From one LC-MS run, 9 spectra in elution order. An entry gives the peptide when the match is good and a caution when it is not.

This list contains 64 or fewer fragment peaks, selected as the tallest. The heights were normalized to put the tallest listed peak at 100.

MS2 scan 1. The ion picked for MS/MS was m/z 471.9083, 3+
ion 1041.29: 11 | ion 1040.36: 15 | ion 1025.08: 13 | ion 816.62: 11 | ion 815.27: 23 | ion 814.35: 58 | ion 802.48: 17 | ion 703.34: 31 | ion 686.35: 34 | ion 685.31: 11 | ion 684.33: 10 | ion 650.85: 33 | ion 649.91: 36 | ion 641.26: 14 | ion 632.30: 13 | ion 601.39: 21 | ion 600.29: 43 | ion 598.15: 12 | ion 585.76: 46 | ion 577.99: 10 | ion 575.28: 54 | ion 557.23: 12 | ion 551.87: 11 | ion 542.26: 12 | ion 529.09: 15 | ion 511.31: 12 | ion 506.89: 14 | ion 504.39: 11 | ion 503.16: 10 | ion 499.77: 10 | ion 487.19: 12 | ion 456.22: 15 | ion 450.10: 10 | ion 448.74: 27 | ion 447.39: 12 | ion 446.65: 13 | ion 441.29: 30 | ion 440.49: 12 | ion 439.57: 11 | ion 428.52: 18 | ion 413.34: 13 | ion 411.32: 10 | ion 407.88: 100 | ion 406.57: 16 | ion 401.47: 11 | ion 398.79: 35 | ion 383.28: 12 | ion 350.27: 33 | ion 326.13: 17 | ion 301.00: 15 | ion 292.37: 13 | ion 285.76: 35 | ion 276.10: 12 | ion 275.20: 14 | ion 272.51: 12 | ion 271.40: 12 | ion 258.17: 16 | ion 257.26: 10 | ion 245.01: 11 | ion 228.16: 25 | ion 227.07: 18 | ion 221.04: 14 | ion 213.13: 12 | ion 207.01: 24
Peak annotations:
275.20: y2 +KK
503.16: y4 +EV
600.29: y5 +P
301.00: y5++
487.19: y8++ +EED
441.29: b3 +RFH
285.76: b4++ +E
350.27: b5++ +E
814.35: b6 +D
407.88: b6++
456.22: b7++ +P
1040.36: b8 +E
257.26: y2-H2O
258.17: y2-NH3
398.79: b6-H2O++
447.39: b7-H2O++
601.39: y5 13C
815.27: b6 13C
1041.29: b8 13C
Call: RFHEEDPEVKK (confidence 0.99)

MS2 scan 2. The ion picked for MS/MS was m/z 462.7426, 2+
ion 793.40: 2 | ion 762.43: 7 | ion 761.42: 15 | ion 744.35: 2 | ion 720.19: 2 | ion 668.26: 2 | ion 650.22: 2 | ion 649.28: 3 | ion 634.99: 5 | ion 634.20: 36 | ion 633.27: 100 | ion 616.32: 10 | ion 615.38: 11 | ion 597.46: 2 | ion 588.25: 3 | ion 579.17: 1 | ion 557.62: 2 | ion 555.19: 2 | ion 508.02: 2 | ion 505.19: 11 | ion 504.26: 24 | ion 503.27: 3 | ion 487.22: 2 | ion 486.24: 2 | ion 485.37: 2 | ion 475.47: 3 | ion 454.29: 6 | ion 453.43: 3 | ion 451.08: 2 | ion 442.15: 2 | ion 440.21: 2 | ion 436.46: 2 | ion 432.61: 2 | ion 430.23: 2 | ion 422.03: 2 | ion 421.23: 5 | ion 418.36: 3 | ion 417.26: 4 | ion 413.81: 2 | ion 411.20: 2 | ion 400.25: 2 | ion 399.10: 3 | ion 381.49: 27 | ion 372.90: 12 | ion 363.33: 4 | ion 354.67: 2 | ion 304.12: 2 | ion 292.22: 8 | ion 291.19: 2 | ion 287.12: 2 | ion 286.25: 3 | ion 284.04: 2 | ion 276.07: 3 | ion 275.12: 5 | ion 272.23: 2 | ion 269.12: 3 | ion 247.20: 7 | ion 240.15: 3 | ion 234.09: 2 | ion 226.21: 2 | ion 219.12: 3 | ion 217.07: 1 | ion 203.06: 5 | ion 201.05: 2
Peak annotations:
417.26: y3 +LER
504.26: y4 +S
633.27: y5 +E
761.42: y6 +K
381.49: y6++
292.22: b2 +YK
421.23: b3 +E
286.25: y2-H2O
486.24: y4-H2O
615.38: y5-H2O
275.12: b2-NH3
634.20: y5 13C
762.43: y6 13C
Call: YKESLER (confidence 0.99)

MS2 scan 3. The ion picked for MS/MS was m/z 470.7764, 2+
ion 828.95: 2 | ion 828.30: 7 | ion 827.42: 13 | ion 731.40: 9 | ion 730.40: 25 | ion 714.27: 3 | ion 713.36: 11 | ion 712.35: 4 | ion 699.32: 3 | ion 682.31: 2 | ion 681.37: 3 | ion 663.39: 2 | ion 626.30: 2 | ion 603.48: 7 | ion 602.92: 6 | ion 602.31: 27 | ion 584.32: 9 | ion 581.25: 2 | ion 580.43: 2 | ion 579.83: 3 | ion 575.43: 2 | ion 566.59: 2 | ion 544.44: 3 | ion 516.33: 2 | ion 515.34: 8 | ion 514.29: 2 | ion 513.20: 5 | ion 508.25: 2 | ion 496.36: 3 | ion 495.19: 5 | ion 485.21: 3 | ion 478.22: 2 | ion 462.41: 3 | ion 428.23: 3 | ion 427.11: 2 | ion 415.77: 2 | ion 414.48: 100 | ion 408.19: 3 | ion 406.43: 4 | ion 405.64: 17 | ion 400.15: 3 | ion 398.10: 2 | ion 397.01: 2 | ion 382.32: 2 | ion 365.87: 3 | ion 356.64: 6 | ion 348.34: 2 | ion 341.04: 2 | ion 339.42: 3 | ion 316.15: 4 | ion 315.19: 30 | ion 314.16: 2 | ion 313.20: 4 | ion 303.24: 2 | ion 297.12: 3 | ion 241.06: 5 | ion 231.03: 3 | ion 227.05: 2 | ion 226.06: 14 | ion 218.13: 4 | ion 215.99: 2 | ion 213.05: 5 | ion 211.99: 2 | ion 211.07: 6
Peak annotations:
218.13: y2 +AK
315.19: y3 +P
428.23: y4 +L
515.34: y5 +S
602.31: y6 +S
730.40: y7 +Q
827.42: y8 +P
414.48: y8++
211.07: b2 +LP
513.20: b5 +QSS
626.30: b6 +L
297.12: y3-H2O
584.32: y6-H2O
712.35: y7-H2O
713.36: y7-NH3
408.19: b4-H2O
495.19: b5-H2O
485.21: a5
514.29: b5 13C
516.33: y5 13C
714.27: y7-NH3 13C
731.40: y7 13C
828.30: y8 13C
Call: LPQSSLPAK (confidence 0.99)

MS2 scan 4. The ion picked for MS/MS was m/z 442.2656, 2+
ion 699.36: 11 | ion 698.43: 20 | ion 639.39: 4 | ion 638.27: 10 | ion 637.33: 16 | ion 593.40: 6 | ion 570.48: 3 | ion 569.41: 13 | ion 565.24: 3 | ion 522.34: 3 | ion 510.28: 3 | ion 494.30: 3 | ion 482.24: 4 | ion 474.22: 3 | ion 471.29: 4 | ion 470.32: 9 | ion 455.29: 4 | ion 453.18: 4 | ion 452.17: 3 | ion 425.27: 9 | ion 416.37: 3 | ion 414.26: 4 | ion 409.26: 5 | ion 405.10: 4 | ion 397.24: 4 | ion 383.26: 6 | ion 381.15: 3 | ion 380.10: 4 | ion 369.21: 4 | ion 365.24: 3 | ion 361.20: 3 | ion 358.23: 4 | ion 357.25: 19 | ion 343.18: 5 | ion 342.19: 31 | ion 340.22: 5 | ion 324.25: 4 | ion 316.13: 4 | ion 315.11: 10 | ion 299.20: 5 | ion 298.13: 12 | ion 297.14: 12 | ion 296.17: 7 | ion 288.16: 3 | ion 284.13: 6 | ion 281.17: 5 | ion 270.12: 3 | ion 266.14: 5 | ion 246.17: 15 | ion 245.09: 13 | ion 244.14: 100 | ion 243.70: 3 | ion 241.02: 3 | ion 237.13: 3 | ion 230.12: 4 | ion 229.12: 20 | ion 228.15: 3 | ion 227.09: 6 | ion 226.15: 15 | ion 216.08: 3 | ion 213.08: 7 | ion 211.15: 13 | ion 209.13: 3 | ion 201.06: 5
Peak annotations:
244.14: y2 +PK
357.25: y3 +L
470.32: y4 +I
569.41: y5 +V
698.43: y6 +E
315.11: b3 +GQE
414.26: b4 +V
226.15: y2-H2O
340.22: y3-NH3
297.14: b3-H2O
298.13: b3-NH3
397.24: b4-NH3
510.28: b5-NH3
358.23: y3 13C
570.48: y5 13C
699.36: y6 13C
Call: GQEVILPK (confidence 0.50); or GQEVIIPK (confidence 0.50)
Mass alone cannot separate the I and L versions.

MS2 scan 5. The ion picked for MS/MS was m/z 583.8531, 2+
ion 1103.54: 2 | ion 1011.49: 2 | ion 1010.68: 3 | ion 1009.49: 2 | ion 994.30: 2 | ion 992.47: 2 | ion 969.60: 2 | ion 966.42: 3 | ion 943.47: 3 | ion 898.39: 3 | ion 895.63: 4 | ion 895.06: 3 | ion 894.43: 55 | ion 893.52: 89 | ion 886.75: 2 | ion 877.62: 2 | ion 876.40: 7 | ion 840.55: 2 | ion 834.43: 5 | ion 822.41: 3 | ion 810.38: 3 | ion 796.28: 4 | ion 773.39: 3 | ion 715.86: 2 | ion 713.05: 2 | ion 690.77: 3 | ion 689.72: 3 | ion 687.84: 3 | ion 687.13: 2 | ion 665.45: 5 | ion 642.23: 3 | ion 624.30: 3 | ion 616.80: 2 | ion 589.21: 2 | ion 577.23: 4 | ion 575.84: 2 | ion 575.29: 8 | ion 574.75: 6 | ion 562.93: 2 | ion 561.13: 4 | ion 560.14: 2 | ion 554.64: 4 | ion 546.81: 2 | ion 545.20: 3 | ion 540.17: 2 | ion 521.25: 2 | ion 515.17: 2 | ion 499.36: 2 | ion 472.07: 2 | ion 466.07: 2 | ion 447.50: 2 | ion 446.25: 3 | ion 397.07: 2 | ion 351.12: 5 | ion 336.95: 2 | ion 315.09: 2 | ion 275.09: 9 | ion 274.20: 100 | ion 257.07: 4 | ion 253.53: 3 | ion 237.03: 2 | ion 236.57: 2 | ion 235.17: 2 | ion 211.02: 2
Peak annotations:
274.20: y2 +VR
1010.68: y9
665.45: b6
893.52: b8 +ID
351.12: b3-NH3
876.40: b8-NH3
894.43: b8 13C
1011.49: y9 13C
Call: RPNIAIIDVR (confidence 0.80)

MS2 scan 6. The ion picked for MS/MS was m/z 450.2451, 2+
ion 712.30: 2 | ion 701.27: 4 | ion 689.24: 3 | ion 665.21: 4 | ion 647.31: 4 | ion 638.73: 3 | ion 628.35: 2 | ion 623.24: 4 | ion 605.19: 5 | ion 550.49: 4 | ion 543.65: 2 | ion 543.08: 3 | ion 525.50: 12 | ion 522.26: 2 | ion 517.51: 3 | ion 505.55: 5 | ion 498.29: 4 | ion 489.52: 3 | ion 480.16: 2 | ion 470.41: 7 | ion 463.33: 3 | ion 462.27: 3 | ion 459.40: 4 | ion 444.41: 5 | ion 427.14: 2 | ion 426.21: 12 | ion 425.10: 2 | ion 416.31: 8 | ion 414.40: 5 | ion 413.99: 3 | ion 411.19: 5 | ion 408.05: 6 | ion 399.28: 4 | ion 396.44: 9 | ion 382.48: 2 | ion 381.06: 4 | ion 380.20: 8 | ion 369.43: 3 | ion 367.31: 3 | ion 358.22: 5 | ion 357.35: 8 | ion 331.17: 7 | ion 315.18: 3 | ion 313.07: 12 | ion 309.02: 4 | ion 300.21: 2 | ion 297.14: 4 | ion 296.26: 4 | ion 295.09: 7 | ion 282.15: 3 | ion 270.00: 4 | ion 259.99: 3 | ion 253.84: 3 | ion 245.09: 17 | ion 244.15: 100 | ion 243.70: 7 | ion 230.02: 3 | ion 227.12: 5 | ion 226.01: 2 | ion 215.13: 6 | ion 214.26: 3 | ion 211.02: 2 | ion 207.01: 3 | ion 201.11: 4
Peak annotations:
357.35: y3 +LPK
315.18: b3 +ENA
297.14: b3-H2O
411.19: b4-NH3
244.15: y2 or b2
Call: ENALDLPK (confidence 0.75)

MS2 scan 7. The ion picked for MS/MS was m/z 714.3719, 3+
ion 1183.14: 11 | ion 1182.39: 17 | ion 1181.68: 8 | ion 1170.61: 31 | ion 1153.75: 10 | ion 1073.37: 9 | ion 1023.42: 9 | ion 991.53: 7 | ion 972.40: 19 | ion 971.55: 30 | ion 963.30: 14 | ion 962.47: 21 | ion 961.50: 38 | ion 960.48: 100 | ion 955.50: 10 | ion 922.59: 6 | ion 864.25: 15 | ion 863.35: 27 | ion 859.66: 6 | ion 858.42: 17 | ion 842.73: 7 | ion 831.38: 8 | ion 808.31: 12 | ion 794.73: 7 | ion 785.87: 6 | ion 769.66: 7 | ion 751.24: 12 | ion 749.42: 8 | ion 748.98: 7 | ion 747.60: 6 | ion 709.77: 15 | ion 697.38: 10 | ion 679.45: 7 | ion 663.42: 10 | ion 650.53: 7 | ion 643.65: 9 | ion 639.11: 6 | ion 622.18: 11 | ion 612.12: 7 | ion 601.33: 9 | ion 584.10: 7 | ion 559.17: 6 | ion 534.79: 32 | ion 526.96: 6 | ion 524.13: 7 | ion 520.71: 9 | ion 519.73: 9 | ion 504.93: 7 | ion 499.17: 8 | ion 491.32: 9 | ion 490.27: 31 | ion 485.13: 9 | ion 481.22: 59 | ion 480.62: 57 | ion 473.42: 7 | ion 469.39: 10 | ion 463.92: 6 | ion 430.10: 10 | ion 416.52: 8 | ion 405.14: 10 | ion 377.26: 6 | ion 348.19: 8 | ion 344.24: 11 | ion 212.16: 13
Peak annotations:
377.26: y3 +AMR
490.27: y4 +I
749.42: y7 +SGD
863.35: y9 +GG
960.48: y10 +P
481.22: y10++
1170.61: y12 +PL
858.42: b9
971.55: b10 +L
534.79: b11++ +P
1181.68: b12 +L
697.38: b15++ +PGG
344.24: a4
491.32: y4 13C
864.25: y9 13C
961.50: y10 13C
972.40: b10 13C
Call: GKGEGTTLNLPLPGGSGDIAMR (confidence 0.90)

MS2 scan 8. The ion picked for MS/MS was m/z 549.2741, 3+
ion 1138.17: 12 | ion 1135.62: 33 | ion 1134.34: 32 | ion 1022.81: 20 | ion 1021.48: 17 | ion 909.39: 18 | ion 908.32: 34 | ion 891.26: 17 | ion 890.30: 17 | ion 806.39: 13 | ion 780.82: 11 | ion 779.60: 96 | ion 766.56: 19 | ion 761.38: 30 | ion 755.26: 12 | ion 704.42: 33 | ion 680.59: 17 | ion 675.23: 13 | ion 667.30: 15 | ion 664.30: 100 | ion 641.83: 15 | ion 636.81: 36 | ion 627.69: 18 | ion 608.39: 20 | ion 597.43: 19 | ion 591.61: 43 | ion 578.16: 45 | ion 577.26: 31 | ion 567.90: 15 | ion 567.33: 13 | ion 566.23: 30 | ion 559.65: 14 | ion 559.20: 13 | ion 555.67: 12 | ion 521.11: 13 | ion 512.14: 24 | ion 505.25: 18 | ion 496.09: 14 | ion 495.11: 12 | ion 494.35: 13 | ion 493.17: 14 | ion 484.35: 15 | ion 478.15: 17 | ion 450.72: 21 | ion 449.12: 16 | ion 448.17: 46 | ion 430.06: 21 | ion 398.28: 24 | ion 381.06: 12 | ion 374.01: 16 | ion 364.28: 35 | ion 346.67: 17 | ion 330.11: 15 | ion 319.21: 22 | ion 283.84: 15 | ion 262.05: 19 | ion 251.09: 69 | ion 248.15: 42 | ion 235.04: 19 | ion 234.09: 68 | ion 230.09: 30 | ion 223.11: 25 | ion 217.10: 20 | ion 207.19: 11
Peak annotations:
248.15: y2 +TK
319.21: y3 +A
448.17: y4 +E
577.26: y5 +E
664.30: y6 +S
908.32: y8 +ED
1021.48: y9 +L
567.90: y10++ +L
636.81: y11++ +H
766.56: y13++ +FL
262.05: b2 +NF
230.09: y2-H2O
234.09: a2
449.12: y4 13C
909.39: y8 13C
Call: NFLHLLEDSEEATK (confidence 0.99)

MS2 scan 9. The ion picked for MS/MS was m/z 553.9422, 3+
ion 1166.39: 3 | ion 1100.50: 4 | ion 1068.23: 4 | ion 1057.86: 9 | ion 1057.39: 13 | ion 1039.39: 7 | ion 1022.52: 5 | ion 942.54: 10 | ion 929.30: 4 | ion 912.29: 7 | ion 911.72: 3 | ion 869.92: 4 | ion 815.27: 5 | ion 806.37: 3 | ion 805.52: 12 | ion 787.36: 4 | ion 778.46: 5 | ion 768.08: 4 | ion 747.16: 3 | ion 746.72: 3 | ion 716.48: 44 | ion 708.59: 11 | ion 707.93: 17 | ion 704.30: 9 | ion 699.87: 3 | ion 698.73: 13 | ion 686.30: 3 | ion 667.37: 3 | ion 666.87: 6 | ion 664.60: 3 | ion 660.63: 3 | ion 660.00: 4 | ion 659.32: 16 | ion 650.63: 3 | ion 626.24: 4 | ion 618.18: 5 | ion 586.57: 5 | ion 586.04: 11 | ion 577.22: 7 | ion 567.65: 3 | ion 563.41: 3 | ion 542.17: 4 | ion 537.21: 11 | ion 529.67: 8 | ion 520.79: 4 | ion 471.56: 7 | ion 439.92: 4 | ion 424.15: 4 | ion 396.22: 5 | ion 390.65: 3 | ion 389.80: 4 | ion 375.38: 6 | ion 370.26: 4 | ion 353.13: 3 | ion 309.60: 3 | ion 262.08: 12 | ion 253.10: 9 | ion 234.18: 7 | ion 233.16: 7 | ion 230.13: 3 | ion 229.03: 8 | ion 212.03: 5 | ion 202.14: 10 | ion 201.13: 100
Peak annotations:
704.30: y6
805.52: y7 +T
942.54: y8 +H
1057.39: y9 +D
586.04: y10++ +I
659.32: y11++ +F
716.48: y12++ +N
229.03: b2 +DL
201.13: a2
806.37: y7 13C
Call: DLNFIDHTSNIGWK (confidence 0.99)

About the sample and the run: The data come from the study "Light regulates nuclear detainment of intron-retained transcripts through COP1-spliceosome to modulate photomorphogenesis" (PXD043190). organism=Arabidopsis thaliana. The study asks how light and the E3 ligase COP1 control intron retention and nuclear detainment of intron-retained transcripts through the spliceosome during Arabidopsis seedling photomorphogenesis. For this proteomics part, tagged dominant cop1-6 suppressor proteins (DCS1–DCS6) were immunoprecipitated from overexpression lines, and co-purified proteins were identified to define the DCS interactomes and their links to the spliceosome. Conditions of this sample: genotype: DCS5 overexpression (YFP tag); treatment: immunoprecipitation bait DCS5 (YFP tag). Proteolysis: trypsin. Instrument = Orbitrap Fusion; fragmentation = HCD. Fragment m/z values are accurate only to about 0.5.